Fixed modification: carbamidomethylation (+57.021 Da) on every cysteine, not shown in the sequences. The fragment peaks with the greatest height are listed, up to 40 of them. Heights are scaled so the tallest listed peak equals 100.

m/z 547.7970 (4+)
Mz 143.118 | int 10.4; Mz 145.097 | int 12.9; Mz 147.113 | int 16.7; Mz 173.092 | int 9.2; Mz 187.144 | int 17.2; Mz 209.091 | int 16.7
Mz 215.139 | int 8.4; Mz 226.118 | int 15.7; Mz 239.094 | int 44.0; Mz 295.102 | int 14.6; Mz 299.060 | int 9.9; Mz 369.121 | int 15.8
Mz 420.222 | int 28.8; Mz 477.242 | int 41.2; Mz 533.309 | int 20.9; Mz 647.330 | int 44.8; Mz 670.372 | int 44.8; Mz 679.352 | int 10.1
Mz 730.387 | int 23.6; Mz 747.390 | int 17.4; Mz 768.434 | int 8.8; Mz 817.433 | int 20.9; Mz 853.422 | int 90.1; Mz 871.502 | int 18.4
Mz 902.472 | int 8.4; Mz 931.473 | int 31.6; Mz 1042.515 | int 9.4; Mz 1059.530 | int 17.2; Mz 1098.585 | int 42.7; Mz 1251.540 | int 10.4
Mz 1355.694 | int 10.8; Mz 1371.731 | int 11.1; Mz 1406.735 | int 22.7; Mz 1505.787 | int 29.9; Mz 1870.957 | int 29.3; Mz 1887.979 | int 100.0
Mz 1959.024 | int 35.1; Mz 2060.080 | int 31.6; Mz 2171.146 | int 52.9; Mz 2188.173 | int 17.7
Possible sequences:
1) KTAPYKNVNIQNFHISWK: 99%
Mods: none
Molecular formula: C102H154N28O26
Theoretical neutral mass: 2187.1589 Da
Mass error: -0.0 ppm
Organism: Homo sapiens
Measured neutral mass: 2187.159 Da
Order not fixed by the main ion series: P4-I10, S16-W17
Fragment matches:
Mz 143.118 | int 10.4 | label ?; Mz 145.097 | int 12.9 | label ?; Mz 147.113 | int 16.7 | label y1; Mz 173.092 | int 9.2 | label ?; Mz 187.144 | int 17.2 | label ?; Mz 209.091 | int 16.7 | label ?
Mz 215.139 | int 8.4 | label ?; Mz 226.118 | int 15.7 | label ?; Mz 239.094 | int 44.0 | label ?; Mz 295.102 | int 14.6 | label ?; Mz 299.060 | int 9.9 | label ?; Mz 369.121 | int 15.8 | label ?
Mz 420.222 | int 28.8 | label y3; Mz 477.242 | int 41.2 | label ?; Mz 533.309 | int 20.9 | label y4; Mz 647.330 | int 44.8 | label ?; Mz 670.372 | int 44.8 | label y5; Mz 679.352 | int 10.1 | label ?
Mz 730.387 | int 23.6 | label ?; Mz 747.390 | int 17.4 | label ?; Mz 768.434 | int 8.8 | label ?; Mz 817.433 | int 20.9 | label y6; Mz 853.422 | int 90.1 | label ?; Mz 871.502 | int 18.4 | label ?
Mz 902.472 | int 8.4 | label ?; Mz 931.473 | int 31.6 | label y7; Mz 1042.515 | int 9.4 | label y8-NH3; Mz 1059.530 | int 17.2 | label y8; Mz 1098.585 | int 42.7 | label ?; Mz 1251.540 | int 10.4 | label ?
Mz 1355.694 | int 10.8 | label ?; Mz 1371.731 | int 11.1 | label b12; Mz 1406.735 | int 22.7 | label ?; Mz 1505.787 | int 29.9 | label ?; Mz 1870.957 | int 29.3 | label y15-NH3; Mz 1887.979 | int 100.0 | label y15
Mz 1959.024 | int 35.1 | label y16; Mz 2060.080 | int 31.6 | label y17; Mz 2171.146 | int 52.9 | label ?; Mz 2188.173 | int 17.7 | label prec

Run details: The sample material stems from Homo sapiens. Experimental condition: material: kidney glomeruli (laser-microdissected, FFPE biopsy); clinical group: membranous nephropathy. Digested with trypsin. MS/MS acquired on Q Exactive.